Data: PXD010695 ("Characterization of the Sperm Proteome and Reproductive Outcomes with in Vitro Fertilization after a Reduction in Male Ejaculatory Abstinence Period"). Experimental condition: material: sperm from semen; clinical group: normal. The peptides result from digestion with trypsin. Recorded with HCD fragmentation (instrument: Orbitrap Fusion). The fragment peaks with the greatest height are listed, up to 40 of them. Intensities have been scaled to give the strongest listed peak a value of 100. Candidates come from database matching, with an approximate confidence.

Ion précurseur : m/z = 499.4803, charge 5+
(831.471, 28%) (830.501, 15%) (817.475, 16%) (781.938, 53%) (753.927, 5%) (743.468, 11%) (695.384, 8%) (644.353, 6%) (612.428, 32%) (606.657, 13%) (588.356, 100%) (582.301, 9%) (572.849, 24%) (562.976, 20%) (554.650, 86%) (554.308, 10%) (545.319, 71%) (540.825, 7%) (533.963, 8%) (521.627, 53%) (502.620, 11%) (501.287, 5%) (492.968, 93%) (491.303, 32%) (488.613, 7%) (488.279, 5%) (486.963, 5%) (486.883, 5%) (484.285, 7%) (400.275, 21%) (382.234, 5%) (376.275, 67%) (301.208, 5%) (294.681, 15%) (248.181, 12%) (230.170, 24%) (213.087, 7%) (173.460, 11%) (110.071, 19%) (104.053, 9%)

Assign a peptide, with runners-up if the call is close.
{"(tmt)-AVVLMSHLGRPDGVPM(ox)PDK(tmt)": "very high, 99%"}

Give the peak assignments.
immonium M at 104.053, immonium H at 110.071, int. PD at 213.087, intact tag at 230.170, y(3)²⁺ at 294.681, b(1) at 301.208, y(1) at 376.275, b(2) at 400.275, b(7)²⁺ at 484.285, y(2) at 491.303, b(12)³⁺ at 502.620, b(13)³⁺ at 521.627, b(8)²⁺ at 540.825, b(14)³⁺ at 554.650, y(3) at 588.356, b(4) at 612.428, b(5) at 743.468, b(13)²⁺ at 781.938, b(6) at 830.501, b(14)²⁺ at 831.471

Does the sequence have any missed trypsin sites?
No.